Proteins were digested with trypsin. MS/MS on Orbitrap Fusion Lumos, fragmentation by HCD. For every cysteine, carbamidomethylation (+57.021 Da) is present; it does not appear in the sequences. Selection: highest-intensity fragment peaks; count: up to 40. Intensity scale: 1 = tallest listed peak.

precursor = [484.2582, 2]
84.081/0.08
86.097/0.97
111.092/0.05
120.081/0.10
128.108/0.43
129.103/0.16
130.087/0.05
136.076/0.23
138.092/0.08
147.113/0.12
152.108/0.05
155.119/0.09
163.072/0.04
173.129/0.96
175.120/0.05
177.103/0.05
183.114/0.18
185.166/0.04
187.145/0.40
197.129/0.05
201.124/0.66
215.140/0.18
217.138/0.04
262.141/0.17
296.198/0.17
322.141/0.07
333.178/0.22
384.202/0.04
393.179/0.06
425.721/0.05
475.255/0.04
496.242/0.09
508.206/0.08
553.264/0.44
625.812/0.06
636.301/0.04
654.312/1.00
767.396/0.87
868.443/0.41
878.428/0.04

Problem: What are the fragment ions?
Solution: 147.113 -> y1 +K; 262.141 -> y2 +D; 333.178 -> y3 +A; 496.242 -> y4 +Y; 553.264 -> y5 +G; 654.312 -> y6 +T; 767.396 -> y7 +I; 384.202 -> y7 2+; 868.443 -> y8 +T; 201.124 -> b2 +VT; 129.103 -> y1-H2O; 130.087 -> y1-NH3; 636.301 -> y6-H2O; 425.721 -> y8-H2O 2+; 183.114 -> b2-H2O; 296.198 -> b3-H2O; 173.129 -> a2; 475.255 -> precursor-H2O 2+; 187.145 -> int. TI-CO; 197.129 -> int. TI-H2O; 215.140 -> int. TI; 322.141 -> int. TGY; 393.179 -> int. TGYA; 84.081 -> K-NH3 immonium; 86.097 -> L/I immonium; 136.076 -> Y immonium

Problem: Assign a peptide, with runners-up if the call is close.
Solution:
1. VTITGYADK, probability 99%

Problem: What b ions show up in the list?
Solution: b2.

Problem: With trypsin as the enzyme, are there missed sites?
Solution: No missed sites.

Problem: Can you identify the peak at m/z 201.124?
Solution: Peak at m/z 201.124, assigned b2: the first 2 residues (VT), charge 1+.

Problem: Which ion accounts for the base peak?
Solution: The peak at m/z 654.312 is assigned to y6, which represents the last 6 residues (TGYADK), charge 1+.